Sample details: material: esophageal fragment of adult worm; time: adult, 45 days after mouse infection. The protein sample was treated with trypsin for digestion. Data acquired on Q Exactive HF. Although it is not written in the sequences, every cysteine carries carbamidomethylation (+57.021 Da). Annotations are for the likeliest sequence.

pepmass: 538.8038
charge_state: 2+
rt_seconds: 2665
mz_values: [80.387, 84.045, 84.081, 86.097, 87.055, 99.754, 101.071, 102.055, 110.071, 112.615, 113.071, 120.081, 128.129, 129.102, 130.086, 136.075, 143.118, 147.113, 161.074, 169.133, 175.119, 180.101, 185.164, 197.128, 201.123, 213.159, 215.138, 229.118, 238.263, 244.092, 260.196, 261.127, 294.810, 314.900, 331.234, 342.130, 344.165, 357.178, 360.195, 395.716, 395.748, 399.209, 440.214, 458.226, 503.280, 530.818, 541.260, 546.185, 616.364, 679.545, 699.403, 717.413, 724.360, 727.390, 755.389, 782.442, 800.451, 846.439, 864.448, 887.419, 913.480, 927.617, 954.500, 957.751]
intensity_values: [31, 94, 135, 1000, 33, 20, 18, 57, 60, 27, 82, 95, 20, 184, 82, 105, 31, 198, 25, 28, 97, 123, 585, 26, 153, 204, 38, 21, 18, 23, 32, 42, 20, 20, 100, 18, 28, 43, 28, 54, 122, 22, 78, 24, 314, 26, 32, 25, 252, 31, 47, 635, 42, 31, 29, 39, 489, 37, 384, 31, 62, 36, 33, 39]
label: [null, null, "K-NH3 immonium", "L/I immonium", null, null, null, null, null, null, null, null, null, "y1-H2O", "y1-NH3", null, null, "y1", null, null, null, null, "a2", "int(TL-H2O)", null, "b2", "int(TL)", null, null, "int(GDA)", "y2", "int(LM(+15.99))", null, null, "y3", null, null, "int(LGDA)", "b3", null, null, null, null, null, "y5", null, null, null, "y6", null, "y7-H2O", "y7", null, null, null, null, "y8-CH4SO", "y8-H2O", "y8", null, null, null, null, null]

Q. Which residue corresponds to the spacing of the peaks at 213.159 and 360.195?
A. The residue mass of methionine (M) with oxidation is 147.035, which matches the gap of 147.036.

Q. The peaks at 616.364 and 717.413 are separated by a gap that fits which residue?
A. The gap equals 101.049 and corresponds to threonine (T), which has a residue mass of 101.048.

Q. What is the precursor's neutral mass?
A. That works out to 1075.593 Da: (m/z − 1.00728) × 2.

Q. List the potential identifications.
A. VLM(+15.99)TLGDAIK (99%)

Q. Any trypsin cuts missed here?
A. No missed cleavages.

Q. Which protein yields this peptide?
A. Copper transport protein ATOX1 (G4VGF2), residues 26 to 35.

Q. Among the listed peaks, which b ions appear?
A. b2 and b3.

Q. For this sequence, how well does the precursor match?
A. Theoretical m/z 538.8046; mass error -1.6 ppm.